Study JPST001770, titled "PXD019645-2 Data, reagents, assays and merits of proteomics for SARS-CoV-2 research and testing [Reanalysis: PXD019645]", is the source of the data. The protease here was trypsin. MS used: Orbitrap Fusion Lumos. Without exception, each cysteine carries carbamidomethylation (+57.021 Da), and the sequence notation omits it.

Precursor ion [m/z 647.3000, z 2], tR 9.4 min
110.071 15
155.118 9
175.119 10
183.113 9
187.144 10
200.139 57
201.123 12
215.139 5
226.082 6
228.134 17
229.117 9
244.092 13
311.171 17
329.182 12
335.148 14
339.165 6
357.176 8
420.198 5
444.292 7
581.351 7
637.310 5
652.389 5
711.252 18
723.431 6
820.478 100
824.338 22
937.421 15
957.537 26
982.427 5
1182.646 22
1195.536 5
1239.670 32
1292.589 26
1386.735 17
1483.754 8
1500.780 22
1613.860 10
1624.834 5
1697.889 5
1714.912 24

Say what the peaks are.
m/z 175.12: y1
m/z 335.15: y2
m/z 711.25: y5
m/z 824.34: y6
m/z 937.42: y7
m/z 244.09: b2
m/z 357.18: b3
m/z 226.08: b2-H2O
m/z 339.17: b3-H2O
m/z 329.18: a3

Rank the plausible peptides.
ENILLCTDCR
Conf.: near certain

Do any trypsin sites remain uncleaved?
There are none.

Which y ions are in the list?
y1, y2, y5, y6 and y7.

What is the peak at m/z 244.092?
m/z 244.092 is assigned as b2, that is, the first 2 residues (EN), charge 1+.

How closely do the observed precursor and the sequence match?
The calculated value is m/z 647.2999, and the resulting error is +0.1 ppm.